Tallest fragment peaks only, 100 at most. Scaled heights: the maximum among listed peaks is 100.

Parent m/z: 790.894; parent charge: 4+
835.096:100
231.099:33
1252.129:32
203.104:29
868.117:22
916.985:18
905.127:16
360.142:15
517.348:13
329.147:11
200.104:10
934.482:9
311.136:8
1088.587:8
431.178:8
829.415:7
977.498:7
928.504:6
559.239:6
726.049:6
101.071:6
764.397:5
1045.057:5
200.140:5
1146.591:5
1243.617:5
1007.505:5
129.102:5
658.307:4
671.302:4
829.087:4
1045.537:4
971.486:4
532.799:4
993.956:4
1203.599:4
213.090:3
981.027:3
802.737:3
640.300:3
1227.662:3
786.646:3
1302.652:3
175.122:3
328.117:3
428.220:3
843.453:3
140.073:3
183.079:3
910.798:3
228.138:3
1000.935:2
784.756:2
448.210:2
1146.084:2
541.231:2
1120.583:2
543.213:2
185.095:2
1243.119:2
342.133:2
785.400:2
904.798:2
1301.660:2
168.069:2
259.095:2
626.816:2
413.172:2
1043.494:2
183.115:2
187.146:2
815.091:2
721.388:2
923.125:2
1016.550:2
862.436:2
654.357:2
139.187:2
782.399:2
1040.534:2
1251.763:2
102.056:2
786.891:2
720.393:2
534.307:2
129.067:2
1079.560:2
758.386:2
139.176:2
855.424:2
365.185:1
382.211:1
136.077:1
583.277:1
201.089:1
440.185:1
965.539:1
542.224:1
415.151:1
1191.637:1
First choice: TEEAQVPDDSGAKPENLSLDREFDKLTR (99%)
Modified residues: none; Chemical formula: C133H214N38O51; Backbone bonds with an ion: 15 of 27; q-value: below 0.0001; Organism: Acididesulfobacillus acetoxydans; Neutral mass: 3159.547 Da; Order taken from the database: T1-E2, P14-D20, R21-D24, K25-T27
Assignments:
immonium Q	101.071
immonium E	102.056
internal GA	129.067
y1	175.122
internal EA-18	183.079
internal AQ	200.104
internal AK	200.140
internal EA	201.089
a2	203.104
b2-18	213.090
internal QV	228.138
b2	231.099
internal EE	259.095
internal EAQ-18	311.136
internal PDD	328.117
internal EAQ	329.147
b3-18	342.133
b3	360.142
b4-18	413.172
internal PDDS	415.151
b4	431.178
y4	517.348
y8^2	532.799
b5-18	541.231
b5	559.239
b6-18	640.300
y16^3	654.357
b6	658.307
y19^3	726.049
y20^3	764.397
parent-17^4	786.646
parent-17^4 13C	786.891
y21^3	802.737
y22^3	835.096
y23^3	868.117
y24^3	910.798
y15^2	916.985
y25^3	934.482
y26^3	977.498
y16^2	981.027
y17^2	1016.550
y18^2	1045.057
y19-18^2	1079.560
y19^2	1088.587
y20^2	1146.084
y20^2 13C	1146.591
y21^2	1203.599
y22-18^2	1243.119
y22-17^2	1243.617
y22^2	1252.129
y23^2	1301.660

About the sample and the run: Taxon: Acididesulfobacillus acetoxydans. Experimental condition: strain: DSM 29876; material: cells; medium: anoxic basal medium with glycerol and yeast extract; time: mid-exponential phase; treatment: nitrate as electron acceptor (20 mM nitrate). Digestion of the proteins employed trypsin. Mass spectrometer: Orbitrap Exploris 480. Fragmentation method: HCD.